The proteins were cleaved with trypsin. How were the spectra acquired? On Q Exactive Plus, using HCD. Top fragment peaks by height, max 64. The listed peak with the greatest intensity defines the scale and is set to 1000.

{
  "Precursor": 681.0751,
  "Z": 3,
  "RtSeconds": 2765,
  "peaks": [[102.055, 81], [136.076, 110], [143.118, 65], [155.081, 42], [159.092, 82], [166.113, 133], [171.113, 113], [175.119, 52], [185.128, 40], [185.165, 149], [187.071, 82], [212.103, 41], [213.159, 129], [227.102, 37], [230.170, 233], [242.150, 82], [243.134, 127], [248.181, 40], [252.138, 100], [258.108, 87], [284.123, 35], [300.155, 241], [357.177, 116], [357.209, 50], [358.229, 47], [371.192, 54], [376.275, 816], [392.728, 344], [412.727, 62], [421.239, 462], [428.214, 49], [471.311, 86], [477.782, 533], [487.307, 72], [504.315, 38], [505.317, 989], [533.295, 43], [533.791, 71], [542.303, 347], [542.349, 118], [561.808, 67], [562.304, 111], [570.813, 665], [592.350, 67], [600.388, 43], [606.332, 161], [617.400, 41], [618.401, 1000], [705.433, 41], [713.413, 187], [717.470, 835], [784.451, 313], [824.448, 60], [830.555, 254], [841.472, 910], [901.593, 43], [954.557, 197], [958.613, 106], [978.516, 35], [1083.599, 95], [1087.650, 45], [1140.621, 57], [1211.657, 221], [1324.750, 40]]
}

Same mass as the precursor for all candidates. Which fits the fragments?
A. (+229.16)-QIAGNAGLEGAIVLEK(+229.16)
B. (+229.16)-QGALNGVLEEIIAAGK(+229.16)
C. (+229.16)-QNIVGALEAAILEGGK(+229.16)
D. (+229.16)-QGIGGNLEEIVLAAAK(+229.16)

Best fit: A
Matched fragment ions of the b and y series: 19 for A, 3 for B, 2 for C and 2 for D.

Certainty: 0.99
Assigned peaks: y3 (618.401) | y2 (505.317) | b7 (841.472) | y4 (717.470) | y1 (376.275) | b6 (784.451) | y5 (830.555) | int(GLE) (300.155) | intact tag (230.170) | b11 (1211.657) | b8 (954.557) | b5 (713.413) | int(IV-CO) (185.165) | int(IV) (213.159) | int(LE) (243.134) | b3 (542.349) | int(GLEG) (357.177) | int(GL) (171.113) | y7 (958.613) | b9 (1083.599) | int(EGA) (258.108) | b2 (471.311) | int(EG) (187.071) | int(IAG) (242.150) | Imm-E (102.055) | y2-H2O (487.307) | int(GL-CO) (143.118) | b7-NH3 (824.448) | b10 (1140.621) | int(AGLE) (371.192) | b1 (358.229) | y8 (1087.650) | y6 (901.593) | y3-H2O (600.388) | b12 (1324.750) | int(IA) (185.128)